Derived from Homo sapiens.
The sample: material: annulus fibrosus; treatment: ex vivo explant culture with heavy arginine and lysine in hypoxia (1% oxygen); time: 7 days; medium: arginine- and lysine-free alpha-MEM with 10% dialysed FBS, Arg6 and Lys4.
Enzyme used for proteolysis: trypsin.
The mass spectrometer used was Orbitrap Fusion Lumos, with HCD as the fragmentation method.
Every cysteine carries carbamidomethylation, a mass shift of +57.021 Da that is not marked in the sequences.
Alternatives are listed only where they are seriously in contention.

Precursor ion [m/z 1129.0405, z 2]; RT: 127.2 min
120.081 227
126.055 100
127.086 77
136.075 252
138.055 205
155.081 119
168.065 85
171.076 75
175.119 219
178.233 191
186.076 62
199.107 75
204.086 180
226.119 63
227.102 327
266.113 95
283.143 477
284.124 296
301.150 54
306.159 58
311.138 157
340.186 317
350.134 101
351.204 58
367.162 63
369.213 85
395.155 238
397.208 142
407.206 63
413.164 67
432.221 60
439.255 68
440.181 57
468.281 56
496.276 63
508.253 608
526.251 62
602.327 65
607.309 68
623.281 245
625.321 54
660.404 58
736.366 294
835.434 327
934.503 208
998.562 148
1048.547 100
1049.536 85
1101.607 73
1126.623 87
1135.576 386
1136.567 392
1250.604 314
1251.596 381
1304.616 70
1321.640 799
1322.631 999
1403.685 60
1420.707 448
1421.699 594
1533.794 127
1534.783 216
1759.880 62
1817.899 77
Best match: FYEGPELVADSNVVLDTTMR as its M+1 isotope
Chance of being right: 75%
Measured neutral mass: 2256.066 Da (M+1 peak)
Ion assignments:
* 120.081 = immonium F
* 127.086 = int. GP-CO
* 136.075 = immonium Y
* 155.081 = int. GP
* 175.119 = y1+
* 199.107 = int. PE-CO
* 227.102 = int. PE
* 266.113 = int. EGP-H2O
* 283.143 = a2+
* 284.124 = int. EGP
* 301.150 = int. SNV
* 306.159 = y2+
* 311.138 = b2+
* 340.186 = int. PEL
* 350.134 = int. YEG
* 397.208 = int. GPEL
* 407.206 = y3+
* 413.164 = int. EGPE
* 439.255 = int. PELV
* 440.181 = b3+
* 508.253 = y4+
* 623.281 = y5+
* 625.321 = int. PELVAD
* 736.366 = y6+
* 835.434 = y7+
* 934.503 = y8+
* 1048.547 = y9+
* 1135.576 = y10+
* 1250.604 = y11+
* 1304.616 = y12-NH3+
* 1321.640 = y12+
* 1403.685 = y13-NH3+
* 1420.707 = y13+
* 1421.699 = y13+ isotope
* 1533.794 = y14+
* 1759.880 = y16+